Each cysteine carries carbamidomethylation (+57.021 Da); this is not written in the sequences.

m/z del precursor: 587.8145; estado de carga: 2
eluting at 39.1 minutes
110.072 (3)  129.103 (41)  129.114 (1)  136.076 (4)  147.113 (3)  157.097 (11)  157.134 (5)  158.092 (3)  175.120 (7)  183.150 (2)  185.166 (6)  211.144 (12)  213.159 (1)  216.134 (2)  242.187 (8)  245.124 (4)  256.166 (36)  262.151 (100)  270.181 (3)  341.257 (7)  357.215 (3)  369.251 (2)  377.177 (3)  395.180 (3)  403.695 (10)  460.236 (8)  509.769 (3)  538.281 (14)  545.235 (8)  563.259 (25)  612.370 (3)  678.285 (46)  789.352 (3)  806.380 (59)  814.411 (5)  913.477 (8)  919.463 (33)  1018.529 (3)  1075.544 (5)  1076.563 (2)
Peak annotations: y1 +R at 175.120, y2 +S at 262.151, y3 +D at 377.177, y4 +W at 563.259, y5 +D at 678.285, y6 +K at 806.380, y6 2+ at 403.695, y7 +I at 919.463, y7 2+ at 460.236, y8 +V at 1018.529, y8 2+ at 509.769, y9 +G at 1075.544, y9 2+ at 538.281, b2 +VG at 157.097, b3 +V at 256.166, b4 +I at 369.251, b6 +KD at 612.370, b8 +WD at 913.477, y1-NH3 at 158.092, y2-NH3 at 245.124, y6-NH3 at 789.352, y6-NH3 2+ at 395.180, a2 at 129.103, a4 at 341.257, int. VI-CO at 185.166, int. VI at 213.159, int. IK at 242.187, int. GVI at 270.181, int. IKD at 357.215, int. KDWD at 545.235, immonium R at 129.114
Suggested sequence: VGVIKDWDSR
Probability: 99%
Lower-ranked matches: n/a
Chemical formula: C52H83N15O16; Calculated monoisotopic mass: 1173.6142 Da; Mass error: +0.2 ppm; Bond coverage: 9 of 9; Source protein: Small ribosomal subunit protein uS3 (rpsC, Q18CG5); Protein's organism: Clostridioides difficile; Precursor neutral mass: 1173.614 Da; Order not fixed by the main ion series: none

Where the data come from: The sample was prepared from Clostridioides difficile 630. Recorded for this sample: strain: 630; material: spores; extract: total spore proteins, urea 8 M. Peptides were generated by digestion with trypsin. Acquisition: HCD on Q Exactive HF.